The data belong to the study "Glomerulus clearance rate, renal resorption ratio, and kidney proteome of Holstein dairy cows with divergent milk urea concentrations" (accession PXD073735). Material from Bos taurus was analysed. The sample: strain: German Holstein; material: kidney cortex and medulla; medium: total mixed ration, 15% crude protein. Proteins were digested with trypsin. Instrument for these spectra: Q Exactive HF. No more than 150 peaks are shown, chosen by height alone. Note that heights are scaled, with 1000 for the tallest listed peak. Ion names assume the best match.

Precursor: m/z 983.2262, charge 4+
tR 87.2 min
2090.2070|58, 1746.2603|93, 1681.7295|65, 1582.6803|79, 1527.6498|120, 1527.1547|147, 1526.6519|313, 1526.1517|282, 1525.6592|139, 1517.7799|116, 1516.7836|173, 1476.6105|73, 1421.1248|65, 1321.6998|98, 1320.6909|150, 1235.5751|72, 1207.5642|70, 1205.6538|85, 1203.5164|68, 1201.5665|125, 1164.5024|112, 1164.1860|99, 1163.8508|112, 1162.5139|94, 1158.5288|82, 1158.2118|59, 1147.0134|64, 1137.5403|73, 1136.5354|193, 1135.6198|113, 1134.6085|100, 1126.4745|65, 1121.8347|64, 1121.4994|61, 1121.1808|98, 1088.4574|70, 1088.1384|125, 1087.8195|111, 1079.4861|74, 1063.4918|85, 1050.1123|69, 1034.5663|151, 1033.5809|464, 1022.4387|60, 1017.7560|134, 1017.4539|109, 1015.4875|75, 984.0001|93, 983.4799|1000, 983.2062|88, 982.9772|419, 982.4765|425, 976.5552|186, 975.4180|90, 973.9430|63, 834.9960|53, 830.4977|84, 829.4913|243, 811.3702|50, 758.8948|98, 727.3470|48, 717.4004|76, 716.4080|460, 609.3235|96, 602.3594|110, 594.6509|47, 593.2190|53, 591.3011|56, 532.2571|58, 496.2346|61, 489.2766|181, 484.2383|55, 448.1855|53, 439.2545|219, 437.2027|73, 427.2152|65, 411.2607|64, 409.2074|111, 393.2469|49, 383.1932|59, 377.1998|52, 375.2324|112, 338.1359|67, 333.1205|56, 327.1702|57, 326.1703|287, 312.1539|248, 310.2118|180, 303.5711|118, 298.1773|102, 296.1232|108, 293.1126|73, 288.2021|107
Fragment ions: 288.2021 (y2) | 296.1232 (b3-H2O) | 298.1773 (internal SPL) | 312.1539 (internal PVD) | 326.1703 (internal EPV) | 327.1702 (internal EPV isotope) | 375.2324 (y3) | 383.1932 (internal PVDA) | 409.2074 (b4-H2O) | 411.2607 (internal PLSL) | 427.2152 (b4) | 448.1855 (internal VSM(+15.99)N) | 484.2383 (internal PVDAT) | 489.2766 (y4) | 496.2346 (b5-H2O) | 602.3594 (y5) | 609.3235 (b6-H2O) | 716.4080 (y6) | 758.8948 (y14²⁺) | 829.4913 (y7) | 830.4977 (y7 isotope) | 976.5552 (y8) | 1015.4875 (b9-H2O) | 1033.5809 (y9) | 1134.6085 (y10) | 1135.6198 (y10 isotope) | 1162.5139 (b10) | 1205.6538 (y11) | 1320.6909 (y12) | 1321.6998 (y12 isotope) | 1516.7836 (y14) | 1517.7799 (y14 isotope)
Rank 1: ESPLSLYNEELVSM(+15.99)NVQGDYEPVDATGFININSLR
Confidence in the match: 90%
Alternatives: none
Mods: oxidation on M14
Elemental formula: C171H265N43O61S
Calculated monoisotopic mass: 3928.8677 Da
Precursor mass error: +2.0 ppm
Intensity explained: 38%
Bonds covered: 14 of 34
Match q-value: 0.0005
Measured neutral mass: 3928.876 Da
Stretches of unproven order: E1-L4, S5-E10, L11-E21, P22-V23, L34-R35